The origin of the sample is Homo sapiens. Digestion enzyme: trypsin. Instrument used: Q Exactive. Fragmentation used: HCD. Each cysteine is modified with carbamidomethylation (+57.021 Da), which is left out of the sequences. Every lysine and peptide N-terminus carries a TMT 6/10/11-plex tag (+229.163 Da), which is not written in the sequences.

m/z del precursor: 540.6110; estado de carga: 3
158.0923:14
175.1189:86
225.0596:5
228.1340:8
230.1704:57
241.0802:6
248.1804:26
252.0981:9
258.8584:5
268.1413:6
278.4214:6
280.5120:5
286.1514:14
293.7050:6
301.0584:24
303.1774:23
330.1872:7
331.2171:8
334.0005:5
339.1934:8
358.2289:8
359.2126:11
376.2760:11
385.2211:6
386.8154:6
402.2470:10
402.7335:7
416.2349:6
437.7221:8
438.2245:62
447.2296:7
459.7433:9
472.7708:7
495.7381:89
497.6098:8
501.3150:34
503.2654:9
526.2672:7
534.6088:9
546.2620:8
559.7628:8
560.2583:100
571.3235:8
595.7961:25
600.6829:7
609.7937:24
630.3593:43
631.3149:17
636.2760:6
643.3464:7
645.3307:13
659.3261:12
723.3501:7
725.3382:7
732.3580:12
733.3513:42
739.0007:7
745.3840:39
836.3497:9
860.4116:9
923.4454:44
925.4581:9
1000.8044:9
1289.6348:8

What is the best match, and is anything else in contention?
EGSRTDDEVVQR
Estimated confidence: confident, 99%

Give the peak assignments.
158.0923 y1-NH3 | 175.1189 y1 | 228.1340 internal VQ | 230.1704 cleaved tag | 286.1514 y2-NH3 | 303.1774 y2 | 330.1872 b4^2 | 331.2171 a1 | 359.2126 b1 | 385.2211 y3-NH3 | 402.2470 y3 | 416.2349 b2 | 438.2245 b6^2 | 495.7381 b7^2 | 501.3150 y4 | 503.2654 b3 | 534.6088 prec-H2O^3 | 560.2583 b8^2 | 609.7937 b9^2 | 630.3593 y5 | 631.3149 y11^2 | 659.3261 b10^2 | 723.3501 b11^2 | 745.3840 y6 | 860.4116 y7

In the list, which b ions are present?
b1, b2, b3, b4, b6, b7, b8, b9, b10 and b11.

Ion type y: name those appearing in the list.
y1, y2, y3, y4, y5, y6, y7 and y11.

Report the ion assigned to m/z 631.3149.
Ion y11^2 is the peak at m/z 631.3149: the last 11 residues (GSRTDDEVVQR), charge 2+.

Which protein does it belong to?
Endoplasmin (HSP90B1, P14625), residues 40 to 51.